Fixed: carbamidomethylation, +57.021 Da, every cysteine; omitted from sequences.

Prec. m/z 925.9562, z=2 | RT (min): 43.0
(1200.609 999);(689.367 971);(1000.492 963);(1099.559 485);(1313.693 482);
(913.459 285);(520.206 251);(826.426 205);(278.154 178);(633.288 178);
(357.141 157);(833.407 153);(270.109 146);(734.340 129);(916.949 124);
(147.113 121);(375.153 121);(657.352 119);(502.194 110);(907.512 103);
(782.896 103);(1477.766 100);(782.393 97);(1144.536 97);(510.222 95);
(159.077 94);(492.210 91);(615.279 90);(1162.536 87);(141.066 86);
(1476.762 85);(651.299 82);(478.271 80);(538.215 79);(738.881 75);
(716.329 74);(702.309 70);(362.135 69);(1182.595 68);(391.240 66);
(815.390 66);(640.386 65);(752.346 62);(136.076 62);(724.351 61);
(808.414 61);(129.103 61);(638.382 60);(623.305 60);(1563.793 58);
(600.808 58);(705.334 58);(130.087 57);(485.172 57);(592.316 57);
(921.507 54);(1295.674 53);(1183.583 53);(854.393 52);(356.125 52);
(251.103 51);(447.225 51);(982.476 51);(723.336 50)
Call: GTESYLTVSSHPNSLMK
Estimated probability: 0.99
Lower-ranked matches: none found
Theoretical neutral mass: 1849.8880 Da | Precursor error: +5.3 ppm | Intensity explained: 87% | Backbone bonds with an ion: 15 of 16 | Source protein: Serine/threonine-protein kinase PLK1 (PLK1, P53350) | Position in protein: 458-474 | Organism: Homo sapiens | Measured neutral mass: 1849.898 Da | Order not fixed by the main ion series: G1-T2
Fragment matches:
(1200.609 999) = y11;(689.367 971) = y6;(1000.492 963) = y9;(1099.559 485) = y10;(1313.693 482) = y12;
(913.459 285) = y8;(520.206 251) = b5-H2O;(826.426 205) = y7;(278.154 178) = y2;(633.288 178) = b6-H2O;
(357.141 157) = b4-H2O;(833.407 153) = b8-H2O;(270.109 146) = b3-H2O;(734.340 129) = b7-H2O;(916.949 124) = precursor-H2O^2+;
(147.113 121) = y1;(375.153 121) = b4;(657.352 119) = y12^2+;(502.194 110) = none;(907.512 103) = none;
(782.896 103) = y14^2+ iso1;(1477.766 100) = y13 iso1;(782.393 97) = y14^2+;(1144.536 97) = b11-H2O;(510.222 95) = a5;
(159.077 94) = b2;(492.210 91) = none;(615.279 90) = none;(1162.536 87) = b11;(141.066 86) = b2-H2O;
(1476.762 85) = y13;(651.299 82) = b6;(478.271 80) = y4;(538.215 79) = b5;(738.881 75) = y13^2+;
(716.329 74) = none;(702.309 70) = none;(362.135 69) = none;(1182.595 68) = y11-H2O;(391.240 66) = y3;
(815.390 66) = none;(640.386 65) = none;(752.346 62) = b7;(136.076 62) = imm(Y);(724.351 61) = a7;
(808.414 61) = y7-H2O;(129.103 61) = y1-H2O;(638.382 60) = none;(623.305 60) = a6;(1563.793 58) = y14;
(600.808 58) = y11^2+;(705.334 58) = none;(130.087 57) = y1-NH3;(485.172 57) = none;(592.316 57) = y5;
(921.507 54) = none;(1295.674 53) = y12-H2O;(1183.583 53) = y11-NH3;(854.393 52) = none;(356.125 52) = none;
(251.103 51) = int SY;(447.225 51) = none;(982.476 51) = y9-H2O;(723.336 50) = none

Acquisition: Species of origin: Homo sapiens. Dissociation method: HCD.